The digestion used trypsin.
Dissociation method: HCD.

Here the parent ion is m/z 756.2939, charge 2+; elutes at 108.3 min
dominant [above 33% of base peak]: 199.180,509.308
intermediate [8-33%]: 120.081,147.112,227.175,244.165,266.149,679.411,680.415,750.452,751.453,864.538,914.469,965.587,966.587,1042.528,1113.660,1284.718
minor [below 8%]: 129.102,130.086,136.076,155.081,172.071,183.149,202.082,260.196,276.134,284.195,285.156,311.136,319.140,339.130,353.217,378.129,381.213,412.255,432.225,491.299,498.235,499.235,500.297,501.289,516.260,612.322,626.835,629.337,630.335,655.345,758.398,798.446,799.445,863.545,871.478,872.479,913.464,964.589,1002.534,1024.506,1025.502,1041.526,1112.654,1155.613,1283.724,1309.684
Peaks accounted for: y1 +K 147.112, y1-H2O 129.102, y1-NH3 130.086, immonium F 120.081, immonium Y 136.076
First choice: [-17.0265]-QDFEC[+57.0215]DYNFYK (prob. 0.60)
Neutral mass: 1510.573 Da